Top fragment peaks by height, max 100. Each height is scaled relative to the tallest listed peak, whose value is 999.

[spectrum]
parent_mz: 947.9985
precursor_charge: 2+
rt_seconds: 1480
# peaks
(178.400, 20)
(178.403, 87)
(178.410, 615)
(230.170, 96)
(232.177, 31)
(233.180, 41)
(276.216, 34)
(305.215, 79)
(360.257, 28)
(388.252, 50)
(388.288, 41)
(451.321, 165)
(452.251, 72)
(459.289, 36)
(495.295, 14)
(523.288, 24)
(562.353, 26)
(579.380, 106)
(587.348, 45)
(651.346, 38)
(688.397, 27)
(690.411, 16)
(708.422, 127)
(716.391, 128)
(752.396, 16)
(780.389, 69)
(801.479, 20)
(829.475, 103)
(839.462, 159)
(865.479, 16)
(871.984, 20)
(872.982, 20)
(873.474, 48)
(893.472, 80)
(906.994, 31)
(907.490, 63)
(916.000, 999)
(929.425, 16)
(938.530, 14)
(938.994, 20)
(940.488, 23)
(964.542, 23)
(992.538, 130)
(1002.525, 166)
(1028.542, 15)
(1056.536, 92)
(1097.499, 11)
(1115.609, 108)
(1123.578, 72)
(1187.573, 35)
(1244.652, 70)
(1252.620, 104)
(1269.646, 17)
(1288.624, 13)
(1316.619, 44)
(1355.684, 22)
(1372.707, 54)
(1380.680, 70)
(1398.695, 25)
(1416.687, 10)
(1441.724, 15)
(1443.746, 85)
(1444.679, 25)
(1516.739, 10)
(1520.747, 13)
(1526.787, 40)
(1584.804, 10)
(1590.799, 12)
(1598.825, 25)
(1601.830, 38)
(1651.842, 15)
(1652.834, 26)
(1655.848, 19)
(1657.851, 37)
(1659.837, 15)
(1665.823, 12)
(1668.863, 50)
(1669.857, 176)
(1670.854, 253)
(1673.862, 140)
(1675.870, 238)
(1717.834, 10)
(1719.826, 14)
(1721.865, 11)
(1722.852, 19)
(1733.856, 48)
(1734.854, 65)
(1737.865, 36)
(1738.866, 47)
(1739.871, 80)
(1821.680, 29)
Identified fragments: 451.321 is y1, 579.380 is y2, 708.422 is y3, 839.462 is y4, 1002.525 is y5, 1115.609 is y6, 1244.652 is y7, 1372.707 is y8, 1443.746 is y9, 452.251 is b1, 523.288 is b2, 651.346 is b3, 780.389 is b4, 893.472 is b5, 1056.536 is b6, 1187.573 is b7, 1316.619 is b8, 1444.679 is b9, 562.353 is y2-NH3, 690.411 is y3-H2O, 1355.684 is y8-NH3, 459.289 is b2-CH4SO, 587.348 is b3-CH4SO, 716.391 is b4-CH4SO, 829.475 is b5-CH4SO, 992.538 is b6-CH4SO, 1123.578 is b7-CH4SO, 1252.620 is b8-CH4SO, 1380.680 is b9-CH4SO, 495.295 is a2, 752.396 is a4, 865.479 is a5, 1028.542 is a6, 1288.624 is a8, 1416.687 is a9, 916.000 is precursor-CH4SO^2, 938.994 is precursor-H2O^2, 305.215 is intact tag
Assignment: (+304.21)-M(+15.99)AQELYMEQK(+304.21) (0.99)
PTMs: a TMTpro tag on the N-terminus, oxidation on M1 and a TMTpro tag on K10 | Molecular formula: C70[13C]14H137N15[15N]4O25S2 | Monoisotopic mass: 1893.9826 Da | Precursor error: -0.1 ppm | Protein: Eukaryotic translation initiation factor 3 subunit B (EIF3B, P55884) | Location: 763-772 | Observed mass: 1893.982 Da

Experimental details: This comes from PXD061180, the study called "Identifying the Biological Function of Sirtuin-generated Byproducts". Species of origin: Homo sapiens. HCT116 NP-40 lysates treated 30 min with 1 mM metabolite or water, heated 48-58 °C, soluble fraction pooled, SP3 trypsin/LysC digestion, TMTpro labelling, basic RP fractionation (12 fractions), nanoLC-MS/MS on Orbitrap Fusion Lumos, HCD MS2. Sample details: strain: HCT116; material: cell lysate; extract: soluble fraction after 48-58 °C heat gradient; multiplexed treatments: water control, O-acetyl-ADP-ribose, ADP-ribose, nicotinamide, NAD, AMP (1 mM each). Proteolytic enzyme: trypsin. The measurements used Orbitrap Fusion Lumos as the mass spectrometer and HCD for fragmentation.